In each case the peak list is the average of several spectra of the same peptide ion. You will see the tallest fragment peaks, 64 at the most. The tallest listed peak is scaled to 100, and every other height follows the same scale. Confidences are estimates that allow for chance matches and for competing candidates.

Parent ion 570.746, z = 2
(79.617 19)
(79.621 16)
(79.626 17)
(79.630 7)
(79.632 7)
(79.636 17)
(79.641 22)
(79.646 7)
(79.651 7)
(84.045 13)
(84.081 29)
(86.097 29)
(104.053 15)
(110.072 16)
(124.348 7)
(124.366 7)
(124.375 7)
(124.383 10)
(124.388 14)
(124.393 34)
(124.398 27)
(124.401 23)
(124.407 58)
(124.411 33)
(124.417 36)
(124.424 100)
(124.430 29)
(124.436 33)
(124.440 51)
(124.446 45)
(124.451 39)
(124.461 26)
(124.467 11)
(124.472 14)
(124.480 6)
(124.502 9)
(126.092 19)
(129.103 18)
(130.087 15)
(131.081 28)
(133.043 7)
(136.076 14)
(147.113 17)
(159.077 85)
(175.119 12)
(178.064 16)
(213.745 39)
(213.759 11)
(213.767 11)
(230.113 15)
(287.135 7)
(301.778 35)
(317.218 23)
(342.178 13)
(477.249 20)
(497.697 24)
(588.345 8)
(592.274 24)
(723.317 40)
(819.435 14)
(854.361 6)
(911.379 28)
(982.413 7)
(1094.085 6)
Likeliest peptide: TGAGMMDC(cam)K(ac)K
Estimated confidence: 99%
Modifications: carbamidomethylation on C8 and acetylation on K9
Molecular formula: C44H77N13O16S3
Calculated mass: 1139.4773 Da
Share of listed intensity explained: 30%
Protein match: Elongation factor Ts (tsf, P0A6P1)
Residues: 16-25
Taxon: Escherichia coli
Assignments:
84.081: immonium K-NH3
104.053: immonium M
126.092: immonium K(ac)-NH3
129.103: y1-H2O
130.087: y1-NH3
131.081: a2
133.043: immonium C(cam)
147.113: y1
159.077: b2
230.113: b3
287.135: b4
317.218: y2
477.249: y3
497.697: b9²⁺
592.274: y4
723.317: y5
854.361: y6
911.379: y7
982.413: y8

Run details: Source species: Escherichia coli. Ion dissociation was performed by HCD.